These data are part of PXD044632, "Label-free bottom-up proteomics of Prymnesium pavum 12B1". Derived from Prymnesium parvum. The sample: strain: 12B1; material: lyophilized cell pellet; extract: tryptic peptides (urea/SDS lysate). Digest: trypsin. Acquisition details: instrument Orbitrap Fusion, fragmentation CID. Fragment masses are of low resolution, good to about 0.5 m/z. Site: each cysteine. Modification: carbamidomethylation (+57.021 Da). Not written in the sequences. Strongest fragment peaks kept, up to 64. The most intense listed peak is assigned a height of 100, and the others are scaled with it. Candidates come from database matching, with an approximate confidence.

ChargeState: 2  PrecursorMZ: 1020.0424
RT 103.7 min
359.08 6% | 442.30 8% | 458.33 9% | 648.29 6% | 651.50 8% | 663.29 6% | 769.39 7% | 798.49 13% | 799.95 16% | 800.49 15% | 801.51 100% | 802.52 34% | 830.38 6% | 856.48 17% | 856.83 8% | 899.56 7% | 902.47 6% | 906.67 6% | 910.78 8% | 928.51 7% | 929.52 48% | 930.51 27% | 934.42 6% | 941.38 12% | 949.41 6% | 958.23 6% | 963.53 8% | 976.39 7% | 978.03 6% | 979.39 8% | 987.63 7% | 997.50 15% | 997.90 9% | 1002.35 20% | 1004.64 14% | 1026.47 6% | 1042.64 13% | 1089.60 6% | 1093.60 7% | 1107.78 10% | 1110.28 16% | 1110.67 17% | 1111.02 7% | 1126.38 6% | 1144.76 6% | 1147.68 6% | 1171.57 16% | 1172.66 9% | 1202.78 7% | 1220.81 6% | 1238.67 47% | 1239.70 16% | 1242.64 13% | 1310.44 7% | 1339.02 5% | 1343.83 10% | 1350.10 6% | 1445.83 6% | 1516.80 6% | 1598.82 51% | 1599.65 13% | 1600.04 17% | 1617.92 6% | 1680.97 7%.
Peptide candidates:
1. EVVLPASTAELQPDMVALR [high]
Modified residues: none
Elemental formula: C89H151N23O29S
Precursor error: -3.2 ppm
Protein: Aminotransferase class I/classII large domain-containing protein (AB1Y20_017504, A0AB34JP76)
Location: 176-194
Neutral mass: 2038.070 Da
Fragment annotation: 359.08 [y(3)+] | 458.33 [y(4)+] | 801.51 [y(7)+] | 929.52 [y(8)+] | 1042.64 [y(9)+] | 1171.57 [y(10)+] | 1242.64 [y(11)+] | 1343.83 [y(12)+] | 1598.82 [y(15)+] | 799.95 [y(15)++] | 856.48 [y(16)++] | 997.50 [b(10)+] | 1110.67 [b(11)+] | 1238.67 [b(12)+] | 1680.97 [b(16)+] | 979.39 [b(10)-H2O+] | 1220.81 [b(12)-H2O+] | 769.39 [a(8)+] | 802.52 [y(7)+ iso1] | 930.51 [y(8)+ iso1] | 1172.66 [y(10)+ iso1] | 1239.70 [b(12)+ iso1] | 1599.65 [y(15)+ iso1]